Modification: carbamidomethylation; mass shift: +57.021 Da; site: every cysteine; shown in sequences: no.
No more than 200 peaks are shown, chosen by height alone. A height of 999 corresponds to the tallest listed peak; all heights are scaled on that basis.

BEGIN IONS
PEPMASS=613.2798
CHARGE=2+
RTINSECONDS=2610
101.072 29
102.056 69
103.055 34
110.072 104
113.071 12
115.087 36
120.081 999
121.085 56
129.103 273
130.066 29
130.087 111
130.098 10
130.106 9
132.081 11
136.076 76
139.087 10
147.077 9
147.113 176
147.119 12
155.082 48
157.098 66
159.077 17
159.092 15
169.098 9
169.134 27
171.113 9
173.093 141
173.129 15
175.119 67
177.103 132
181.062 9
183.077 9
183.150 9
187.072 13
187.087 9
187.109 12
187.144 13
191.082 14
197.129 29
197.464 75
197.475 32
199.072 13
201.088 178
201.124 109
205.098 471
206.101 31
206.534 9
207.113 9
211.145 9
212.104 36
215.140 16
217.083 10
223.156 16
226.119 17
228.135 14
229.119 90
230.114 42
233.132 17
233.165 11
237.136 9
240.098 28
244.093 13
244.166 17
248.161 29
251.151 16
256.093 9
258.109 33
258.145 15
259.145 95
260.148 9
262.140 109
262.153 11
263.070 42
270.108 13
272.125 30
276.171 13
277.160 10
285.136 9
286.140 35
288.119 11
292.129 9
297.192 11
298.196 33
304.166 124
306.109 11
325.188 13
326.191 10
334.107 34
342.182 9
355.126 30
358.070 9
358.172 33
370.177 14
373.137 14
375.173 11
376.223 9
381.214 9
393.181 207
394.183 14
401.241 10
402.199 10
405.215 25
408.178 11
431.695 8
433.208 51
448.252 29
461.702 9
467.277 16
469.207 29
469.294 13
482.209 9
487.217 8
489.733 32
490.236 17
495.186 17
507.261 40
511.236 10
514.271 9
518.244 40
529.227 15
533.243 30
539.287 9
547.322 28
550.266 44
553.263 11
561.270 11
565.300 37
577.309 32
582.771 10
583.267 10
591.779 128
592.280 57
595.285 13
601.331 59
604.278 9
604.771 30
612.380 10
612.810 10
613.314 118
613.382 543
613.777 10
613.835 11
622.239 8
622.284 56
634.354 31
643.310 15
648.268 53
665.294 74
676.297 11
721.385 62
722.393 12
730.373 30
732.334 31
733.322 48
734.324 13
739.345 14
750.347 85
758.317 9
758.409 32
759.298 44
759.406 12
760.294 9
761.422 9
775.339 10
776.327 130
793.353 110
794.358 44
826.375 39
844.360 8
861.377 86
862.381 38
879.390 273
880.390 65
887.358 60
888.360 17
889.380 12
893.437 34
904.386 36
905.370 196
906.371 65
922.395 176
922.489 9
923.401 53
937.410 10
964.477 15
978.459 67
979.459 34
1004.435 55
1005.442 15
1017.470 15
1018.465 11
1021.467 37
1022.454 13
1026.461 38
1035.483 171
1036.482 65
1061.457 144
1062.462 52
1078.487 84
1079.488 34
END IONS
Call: FGVEQDR(+0.98)MDK
Match probability: 99%
Modified residues: citrullination on R7 | Elemental formula: C51H80N14O19S | Precursor error: +0.5 ppm | Cleavages seen: 9 of 9 | Protein: Src substrate cortactin (CTTN, Q14247) | Residues: 88-97 | Species: Homo sapiens | Stretches of unproven order: none
Peak identities: immonium Q 101.07, immonium E 102.06, immonium F 120.08, immonium F isotope 121.09, y1-H2O 129.10, y1-NH3 130.09, y1 147.11, internal GV 157.10, a2 177.10, b2-H2O 187.09, internal VE-CO 201.12, b2 205.10, b2 isotope 206.10, internal VE 229.12, internal EQ-CO 230.11, internal EQ-H2O 240.10, internal QD 244.09, internal EQ 258.11, y2 262.14, a3 276.17, internal GVE 286.14, b3 304.17, internal EQD-H2O 355.13, internal EQD 373.14, y3-H2O 375.17, y3 393.18, y3 isotope 394.18, a4 405.22, b4 433.21, y7++ 461.70, y8++ 511.24, y4-NH3 533.24, y4 550.27, b5 561.27, parent-H2O++ 604.28, parent-NH3++ 604.77, y5-NH3 648.27, y5 665.29, b6 676.30, y6-H2O 775.34, y6-NH3 776.33, y6 793.35, y6 isotope 794.36, y7-H2O 904.39, y7-NH3 905.37, y7-NH3 isotope 906.37, y7 922.40, y7 isotope 923.40, y8-NH3 1004.44, y8-NH3 isotope 1005.44, y8 1021.47, y9-NH3 1061.46, y9-NH3 isotope 1062.46, y9 1078.49, y9 isotope 1079.49

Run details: Biological source: Homo sapiens. Sample details: material: saliva; clinical group: healthy; fraction: 2. Enzymatic digestion was performed using trypsin. The fragmentation method was HCD.